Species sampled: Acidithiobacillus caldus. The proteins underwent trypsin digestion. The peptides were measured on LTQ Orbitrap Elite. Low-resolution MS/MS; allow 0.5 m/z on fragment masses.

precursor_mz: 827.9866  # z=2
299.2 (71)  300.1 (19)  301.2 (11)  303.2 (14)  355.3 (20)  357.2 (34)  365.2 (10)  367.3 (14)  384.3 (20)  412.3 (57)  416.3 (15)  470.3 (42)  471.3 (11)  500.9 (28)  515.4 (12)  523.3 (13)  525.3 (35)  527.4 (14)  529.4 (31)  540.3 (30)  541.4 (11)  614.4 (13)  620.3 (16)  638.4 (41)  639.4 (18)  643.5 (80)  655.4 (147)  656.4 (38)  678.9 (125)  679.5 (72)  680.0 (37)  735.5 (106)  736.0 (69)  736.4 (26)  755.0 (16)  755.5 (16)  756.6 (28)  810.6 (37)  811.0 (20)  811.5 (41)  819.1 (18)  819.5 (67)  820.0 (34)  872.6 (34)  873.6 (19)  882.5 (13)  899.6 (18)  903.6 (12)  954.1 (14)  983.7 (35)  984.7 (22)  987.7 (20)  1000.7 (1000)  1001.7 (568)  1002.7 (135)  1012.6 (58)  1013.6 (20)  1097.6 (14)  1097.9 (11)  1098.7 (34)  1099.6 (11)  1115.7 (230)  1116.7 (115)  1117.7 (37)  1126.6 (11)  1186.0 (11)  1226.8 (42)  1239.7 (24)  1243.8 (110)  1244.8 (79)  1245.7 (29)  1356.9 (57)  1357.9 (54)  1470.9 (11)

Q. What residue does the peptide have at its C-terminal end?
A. K, that is, lysine.

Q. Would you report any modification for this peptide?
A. No modifications to list.

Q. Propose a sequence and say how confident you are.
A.
#1 GQILQDPFLNLLRK (secure)

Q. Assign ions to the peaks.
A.
m/z 299.2: b3
m/z 303.2: y2
m/z 412.3: b4
m/z 500.9: y8^2
m/z 529.4: y4
m/z 540.3: b5
m/z 541.4: b5 13C
m/z 638.4: b6-NH3
m/z 639.4: b6-NH3 13C
m/z 643.5: y5
m/z 655.4: b6
m/z 656.4: b6 13C
m/z 678.9: y11^2
m/z 735.5: y12^2 or b7-NH3
m/z 756.6: y6
m/z 899.6: b8
m/z 983.7: y8-NH3
m/z 984.7: y8-NH3 13C
m/z 1000.7: y8
m/z 1001.7: y8 13C
m/z 1012.6: b9
m/z 1013.6: b9 13C
m/z 1115.7: y9
m/z 1116.7: y9 13C
m/z 1226.8: y10-NH3
m/z 1239.7: b11
m/z 1243.8: y10
m/z 1244.8: y10 13C
m/z 1356.9: y11
m/z 1357.9: y11 13C

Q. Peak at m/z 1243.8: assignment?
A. Ion y10 is the peak at m/z 1243.8: the last 10 residues (QDPFLNLLRK), charge 1+.

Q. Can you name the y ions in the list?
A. y2, y4, y5, y6, y8, y9, y10 and y11.